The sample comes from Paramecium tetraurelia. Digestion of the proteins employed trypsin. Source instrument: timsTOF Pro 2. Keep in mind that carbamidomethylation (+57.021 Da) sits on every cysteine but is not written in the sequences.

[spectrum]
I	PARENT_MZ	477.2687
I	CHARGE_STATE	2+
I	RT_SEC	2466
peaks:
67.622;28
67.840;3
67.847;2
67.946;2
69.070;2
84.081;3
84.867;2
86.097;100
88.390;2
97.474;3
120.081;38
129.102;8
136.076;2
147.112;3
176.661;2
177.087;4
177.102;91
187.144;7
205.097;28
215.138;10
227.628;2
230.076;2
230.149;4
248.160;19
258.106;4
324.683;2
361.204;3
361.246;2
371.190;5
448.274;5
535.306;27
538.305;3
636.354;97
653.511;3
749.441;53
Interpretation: GFITSSLTK
Assignment confidence: 99%
Runners-up: nothing close
Formula: C43H72N10O14
Error: -0.1 ppm
Backbone bonds with an ion: 7 of 8
Neutral mass: 952.523 Da
Order not shown by the fragments: G1-F2
Explained peaks: 84.081 (imm K-NH3), 86.097 (imm L/I), 120.081 (imm F), 129.102 (y1-H2O), 147.112 (y1), 177.102 (a2), 187.144 (IT-CO internal), 205.097 (b2), 215.138 (IT internal), 230.149 (y2-H2O), 248.160 (y2), 361.246 (y3), 448.274 (y4), 535.306 (y5), 636.354 (y6), 749.441 (y7)